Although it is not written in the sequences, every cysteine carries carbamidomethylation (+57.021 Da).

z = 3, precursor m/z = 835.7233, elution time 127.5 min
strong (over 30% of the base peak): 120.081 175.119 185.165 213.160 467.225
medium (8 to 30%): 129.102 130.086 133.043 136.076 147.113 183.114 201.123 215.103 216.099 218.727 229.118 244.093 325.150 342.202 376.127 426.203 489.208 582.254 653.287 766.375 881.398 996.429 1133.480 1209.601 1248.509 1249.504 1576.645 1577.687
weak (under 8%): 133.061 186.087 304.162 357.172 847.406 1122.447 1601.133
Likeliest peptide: LVEVNTCLSQLDHDDLADYER (confidence 99%)
Molecular formula: C105H165N29O40S; Theoretical neutral mass: 2504.1489 Da; Precursor mass error: -0.3 ppm; Share of listed intensity explained: 69%; Bond coverage: 12 of 20; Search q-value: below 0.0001; Protein match: Phosphoenolpyruvate carboxylase (ppc, B4F183); Position in protein: 150-170; Taxon: Proteus mirabilis; Precursor neutral mass: 2504.148 Da; Order taken from the database: L1-V2, V4-L11
Peaks accounted for:
imm C(cam) 133.043
imm Y 136.076
y1 175.119
LS-H2O internal 183.114
a2 185.165
LS internal 201.123
b2 213.160
NT internal 216.099
VE internal 229.118
y2 304.162
b3 342.202
NTC internal 376.127
y3 467.225
y4 582.254
y5 653.287
y6 766.375
y7 881.398
y8 996.429
y9 1133.480
y10 1248.509
y10 isotope 1249.504

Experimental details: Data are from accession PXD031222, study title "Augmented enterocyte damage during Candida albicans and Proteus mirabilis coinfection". Species in the dataset: Candida albicans and Proteus mirabilis HI4320. For digestion, trypsin was used. The instrument used was Q Exactive HF.